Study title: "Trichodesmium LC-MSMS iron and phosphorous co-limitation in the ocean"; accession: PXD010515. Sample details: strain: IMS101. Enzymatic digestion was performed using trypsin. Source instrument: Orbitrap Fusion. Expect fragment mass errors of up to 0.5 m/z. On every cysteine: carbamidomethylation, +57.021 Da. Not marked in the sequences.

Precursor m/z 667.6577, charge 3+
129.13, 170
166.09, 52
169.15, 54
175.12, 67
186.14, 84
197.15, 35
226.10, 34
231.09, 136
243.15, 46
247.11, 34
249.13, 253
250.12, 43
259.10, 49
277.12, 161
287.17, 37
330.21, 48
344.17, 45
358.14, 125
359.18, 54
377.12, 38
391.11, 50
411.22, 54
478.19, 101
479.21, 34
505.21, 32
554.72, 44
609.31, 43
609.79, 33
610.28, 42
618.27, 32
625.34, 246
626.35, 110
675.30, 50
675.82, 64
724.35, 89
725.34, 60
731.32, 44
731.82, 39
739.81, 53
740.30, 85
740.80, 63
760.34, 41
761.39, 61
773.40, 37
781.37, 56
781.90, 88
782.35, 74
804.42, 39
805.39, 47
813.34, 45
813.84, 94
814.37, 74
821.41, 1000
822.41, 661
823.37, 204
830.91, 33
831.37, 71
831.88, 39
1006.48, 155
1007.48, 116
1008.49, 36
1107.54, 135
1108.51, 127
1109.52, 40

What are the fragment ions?
y1 = 175.12 | a2 = 249.13 | b2-18 = 259.10 | b2 = 277.12 | b3-18 = 358.14 | y3 = 377.12 | y7^2+ = 411.22 | y4 = 478.19 | y4 13C = 479.21 | b4-18 = 505.21 | y11^2+ = 618.27 | y5 = 625.34 | y5 13C = 626.35 | y12^2+ = 675.30 | y6 = 724.35 | y13^2+ = 740.30 | y14^2+ = 813.84 | y7 = 821.41 | y7 13C = 822.41 | y9 = 1006.48 | y9 13C = 1007.48 | y10 = 1107.54

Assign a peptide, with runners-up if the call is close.
- EFVM(+15.99)ENQTGKPVFTAMR, high

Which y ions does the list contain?
y1, y3, y4, y5, y6, y7, y9, y10, y11, y12, y13 and y14.